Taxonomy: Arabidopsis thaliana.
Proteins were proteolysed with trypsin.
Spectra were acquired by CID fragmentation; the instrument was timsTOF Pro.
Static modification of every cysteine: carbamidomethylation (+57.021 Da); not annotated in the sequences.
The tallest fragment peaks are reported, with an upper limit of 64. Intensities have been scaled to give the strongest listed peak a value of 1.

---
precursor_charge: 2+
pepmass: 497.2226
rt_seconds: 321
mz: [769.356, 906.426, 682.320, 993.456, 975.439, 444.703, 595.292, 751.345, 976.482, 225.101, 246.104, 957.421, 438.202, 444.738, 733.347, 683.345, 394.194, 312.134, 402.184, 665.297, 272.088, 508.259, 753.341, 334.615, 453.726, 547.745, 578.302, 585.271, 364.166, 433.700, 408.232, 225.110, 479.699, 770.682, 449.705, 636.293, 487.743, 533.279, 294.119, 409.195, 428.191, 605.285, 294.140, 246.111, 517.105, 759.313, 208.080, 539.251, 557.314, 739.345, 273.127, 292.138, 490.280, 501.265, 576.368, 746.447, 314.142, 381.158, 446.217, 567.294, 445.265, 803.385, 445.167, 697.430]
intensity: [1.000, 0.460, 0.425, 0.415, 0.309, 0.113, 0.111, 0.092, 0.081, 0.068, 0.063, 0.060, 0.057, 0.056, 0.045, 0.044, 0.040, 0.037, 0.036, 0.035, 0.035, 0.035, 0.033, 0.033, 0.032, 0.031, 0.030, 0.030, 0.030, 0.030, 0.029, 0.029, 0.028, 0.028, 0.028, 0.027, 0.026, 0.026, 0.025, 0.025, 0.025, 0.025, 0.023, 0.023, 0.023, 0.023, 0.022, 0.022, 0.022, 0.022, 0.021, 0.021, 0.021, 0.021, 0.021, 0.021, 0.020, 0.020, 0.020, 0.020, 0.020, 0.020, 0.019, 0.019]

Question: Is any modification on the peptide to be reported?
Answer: Nope.

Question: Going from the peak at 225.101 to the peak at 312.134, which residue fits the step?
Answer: The gap amounts to 87.033; the matching residue is serine (S) at residue mass 87.032.

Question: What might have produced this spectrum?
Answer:
#1 SHSSSGFER (98%)

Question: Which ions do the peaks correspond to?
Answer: 225.101 b2, 312.134 b3, 381.158 b4-H2O, 444.703 y8-H2O++, 508.259 y4, 595.292 y5, 665.297 y6-NH3, 682.320 y6, 751.345 y7-H2O, 769.356 y7, 906.426 y8, 993.456 parent

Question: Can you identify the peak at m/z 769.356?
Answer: The m/z 769.356 peak is y7, meaning the last 7 residues (SSSGFER), charge 1+.

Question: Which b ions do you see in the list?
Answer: b2 and b3.